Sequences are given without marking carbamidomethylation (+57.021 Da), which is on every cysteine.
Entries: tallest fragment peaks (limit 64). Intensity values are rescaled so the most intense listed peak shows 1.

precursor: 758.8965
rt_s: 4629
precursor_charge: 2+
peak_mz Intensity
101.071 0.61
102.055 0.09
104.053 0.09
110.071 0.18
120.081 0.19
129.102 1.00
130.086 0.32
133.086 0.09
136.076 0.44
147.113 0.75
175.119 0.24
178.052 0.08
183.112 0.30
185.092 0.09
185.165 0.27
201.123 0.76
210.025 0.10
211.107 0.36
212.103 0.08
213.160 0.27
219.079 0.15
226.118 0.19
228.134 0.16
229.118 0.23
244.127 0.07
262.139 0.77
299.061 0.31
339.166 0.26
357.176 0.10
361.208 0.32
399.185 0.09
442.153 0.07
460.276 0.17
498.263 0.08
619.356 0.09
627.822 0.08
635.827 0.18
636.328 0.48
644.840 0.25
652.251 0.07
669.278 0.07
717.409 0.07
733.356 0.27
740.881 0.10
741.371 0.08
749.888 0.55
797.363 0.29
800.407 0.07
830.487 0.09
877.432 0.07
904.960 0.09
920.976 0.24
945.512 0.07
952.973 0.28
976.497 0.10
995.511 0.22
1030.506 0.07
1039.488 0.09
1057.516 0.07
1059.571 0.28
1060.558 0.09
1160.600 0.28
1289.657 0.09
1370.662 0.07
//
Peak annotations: 101.071 [imm Q], 102.055 [a1], 129.102 [y1-H2O], 130.086 [y1-NH3], 147.113 [y1], 201.123 [a2], 211.107 [b2-H2O], 228.134 [internal VQ], 229.118 [b2], 244.127 [y2-H2O], 262.139 [y2], 339.166 [b3-H2O], 357.176 [b3], 361.208 [y3], 460.276 [y4], 636.328 [y11-NH3 2+], 644.840 [y11 2+], 669.278 [b6-H2O], 717.409 [y6], 749.888 [precursor-H2O 2+], 1057.516 [b9], 1059.571 [y9]
Candidate: EVQTNDLKEVVN(deam)K
Posterior probability: 99%
Other candidates: none close
Modified residues: deamidation on N12 | Precursor mass error: +0.3 ppm | Intensity explained: 55% | Protein match: Small ribosomal subunit protein eS1 (RPS3A, P61247) | Neutral mass: 1515.778 Da

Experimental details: The sample originates from Homo sapiens. Sample details: strain: primary erythroid progenitor (CFU-E) cells; material: whole cell lysate; clinical group: healthy donor; treatment: unstimulated, growth factor deprived; method: label-free LC-MS/MS, Q Exactive. Digestion protease: trypsin. The technique used to fragment the peptides was HCD.